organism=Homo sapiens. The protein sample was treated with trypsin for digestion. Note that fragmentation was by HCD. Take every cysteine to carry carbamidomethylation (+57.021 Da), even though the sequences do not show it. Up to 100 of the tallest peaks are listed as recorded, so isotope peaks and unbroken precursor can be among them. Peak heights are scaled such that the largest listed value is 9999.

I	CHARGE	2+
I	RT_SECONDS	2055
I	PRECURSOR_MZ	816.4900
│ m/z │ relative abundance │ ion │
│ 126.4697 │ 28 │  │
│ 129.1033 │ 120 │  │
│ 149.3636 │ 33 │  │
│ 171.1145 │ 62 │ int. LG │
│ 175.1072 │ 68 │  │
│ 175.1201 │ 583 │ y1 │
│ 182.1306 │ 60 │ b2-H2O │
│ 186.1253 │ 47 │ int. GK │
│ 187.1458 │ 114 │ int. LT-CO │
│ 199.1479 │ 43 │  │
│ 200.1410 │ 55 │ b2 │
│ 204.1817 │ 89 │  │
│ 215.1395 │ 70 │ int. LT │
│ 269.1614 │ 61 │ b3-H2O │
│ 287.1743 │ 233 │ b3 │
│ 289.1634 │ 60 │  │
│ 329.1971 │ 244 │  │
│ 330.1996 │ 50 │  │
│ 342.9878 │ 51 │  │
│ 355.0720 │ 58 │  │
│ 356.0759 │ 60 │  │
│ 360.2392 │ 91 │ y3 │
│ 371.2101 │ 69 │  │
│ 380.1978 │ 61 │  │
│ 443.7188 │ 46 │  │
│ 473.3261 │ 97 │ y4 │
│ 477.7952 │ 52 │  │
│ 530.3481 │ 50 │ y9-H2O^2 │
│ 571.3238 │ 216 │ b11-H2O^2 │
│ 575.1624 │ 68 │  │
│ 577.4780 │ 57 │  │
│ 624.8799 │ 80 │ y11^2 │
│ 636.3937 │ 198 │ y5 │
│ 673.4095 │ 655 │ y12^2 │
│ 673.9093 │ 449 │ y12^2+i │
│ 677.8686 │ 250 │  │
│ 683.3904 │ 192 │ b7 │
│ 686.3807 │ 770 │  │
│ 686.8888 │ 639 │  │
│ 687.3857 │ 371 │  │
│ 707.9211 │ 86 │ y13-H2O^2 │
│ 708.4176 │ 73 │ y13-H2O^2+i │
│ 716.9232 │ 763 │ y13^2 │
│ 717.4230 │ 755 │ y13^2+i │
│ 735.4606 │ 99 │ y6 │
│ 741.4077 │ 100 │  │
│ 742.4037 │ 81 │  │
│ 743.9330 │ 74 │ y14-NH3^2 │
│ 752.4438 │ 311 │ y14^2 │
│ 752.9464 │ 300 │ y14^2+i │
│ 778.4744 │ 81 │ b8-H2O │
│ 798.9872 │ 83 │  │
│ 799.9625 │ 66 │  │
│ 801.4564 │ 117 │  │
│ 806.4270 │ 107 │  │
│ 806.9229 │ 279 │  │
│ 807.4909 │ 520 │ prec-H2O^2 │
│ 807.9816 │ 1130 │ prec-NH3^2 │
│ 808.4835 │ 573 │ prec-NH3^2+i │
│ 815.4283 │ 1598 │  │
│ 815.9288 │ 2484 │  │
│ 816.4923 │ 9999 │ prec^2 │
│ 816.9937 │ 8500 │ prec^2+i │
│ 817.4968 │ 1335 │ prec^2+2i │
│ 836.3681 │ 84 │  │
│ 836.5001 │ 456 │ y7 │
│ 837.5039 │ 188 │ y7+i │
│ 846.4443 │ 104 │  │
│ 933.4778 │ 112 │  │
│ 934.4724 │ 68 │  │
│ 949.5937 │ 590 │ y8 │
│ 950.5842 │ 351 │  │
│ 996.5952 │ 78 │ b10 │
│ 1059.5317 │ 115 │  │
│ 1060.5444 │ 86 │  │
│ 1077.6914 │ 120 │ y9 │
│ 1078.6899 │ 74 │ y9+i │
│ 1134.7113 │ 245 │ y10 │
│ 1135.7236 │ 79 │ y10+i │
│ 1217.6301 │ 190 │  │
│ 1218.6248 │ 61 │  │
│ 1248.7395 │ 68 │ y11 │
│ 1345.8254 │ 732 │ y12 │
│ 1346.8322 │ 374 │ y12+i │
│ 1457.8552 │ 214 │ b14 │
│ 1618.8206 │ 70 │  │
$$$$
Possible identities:
#1 KASPNGKLTVYLGKR	confident
Mods: none; Source protein: Beta-arrestin-1 (ARRB1, P49407); Residues: 11-25; Order taken from the database: G13-K14